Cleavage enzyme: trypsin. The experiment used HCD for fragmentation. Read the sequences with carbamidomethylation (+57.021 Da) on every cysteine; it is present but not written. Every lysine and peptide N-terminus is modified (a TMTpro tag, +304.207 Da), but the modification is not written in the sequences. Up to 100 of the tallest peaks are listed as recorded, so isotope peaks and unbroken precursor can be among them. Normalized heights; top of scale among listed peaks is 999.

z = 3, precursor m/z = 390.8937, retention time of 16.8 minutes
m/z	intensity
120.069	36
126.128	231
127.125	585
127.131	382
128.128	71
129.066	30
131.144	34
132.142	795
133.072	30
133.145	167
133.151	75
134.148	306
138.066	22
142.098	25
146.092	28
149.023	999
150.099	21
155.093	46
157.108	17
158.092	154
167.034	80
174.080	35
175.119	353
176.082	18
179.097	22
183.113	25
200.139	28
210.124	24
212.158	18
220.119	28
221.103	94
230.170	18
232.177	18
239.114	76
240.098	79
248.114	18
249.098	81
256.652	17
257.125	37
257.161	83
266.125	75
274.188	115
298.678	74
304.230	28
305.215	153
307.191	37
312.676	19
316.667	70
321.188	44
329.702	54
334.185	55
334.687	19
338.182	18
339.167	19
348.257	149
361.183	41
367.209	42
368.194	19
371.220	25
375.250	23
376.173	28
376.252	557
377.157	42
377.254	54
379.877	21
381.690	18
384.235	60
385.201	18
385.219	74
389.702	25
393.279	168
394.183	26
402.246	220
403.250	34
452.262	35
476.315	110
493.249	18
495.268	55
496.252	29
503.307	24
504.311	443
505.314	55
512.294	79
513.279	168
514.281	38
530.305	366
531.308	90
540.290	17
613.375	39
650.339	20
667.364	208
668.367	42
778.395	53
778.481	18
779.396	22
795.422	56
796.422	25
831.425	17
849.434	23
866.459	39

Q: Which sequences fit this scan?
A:
* AQHQLNR	probable

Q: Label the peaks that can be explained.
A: 126.128 tag reporter; 127.125 tag reporter; 127.131 tag reporter; 128.128 tag reporter; 131.144 tag reporter; 132.142 tag reporter; 133.145 tag reporter; 133.151 tag reporter; 134.148 tag reporter; 157.108 y1-H2O; 158.092 y1-NH3; 175.119 y1; 266.125 int QH; 305.215 whole tag; 312.676 b3-NH3(2+); 321.188 b3(2+); 334.185 y5(2+); 334.687 y5(2+) M+1; 348.257 a1; 376.252 b1; 377.254 b1 M+1; 384.235 y3-H2O; 385.219 b4(2+); 394.183 int QHQ; 402.246 y3; 403.250 y3 M+1; 476.315 a2; 493.249 int HQLN; 504.311 b2; 505.314 b2 M+1; 512.294 y4-H2O; 513.279 y4-NH3; 514.281 y4-NH3 M+1; 530.305 y4; 531.308 y4 M+1; 613.375 a3; 650.339 y5-NH3; 667.364 y5; 668.367 y5 M+1; 778.395 y6-NH3; 779.396 y6-NH3 M+1; 795.422 y6; 796.422 y6 M+1

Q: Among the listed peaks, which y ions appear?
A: y1, y3, y4, y5 and y6.

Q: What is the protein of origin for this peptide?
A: Transmembrane O-methyltransferase homolog (Tomt, A1Y9I9), residues 169 to 175.

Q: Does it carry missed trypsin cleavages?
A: The peptide contains none.

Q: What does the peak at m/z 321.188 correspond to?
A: Peak at m/z 321.188, assigned b3(2+): the first 3 residues (AQH), charge 2+.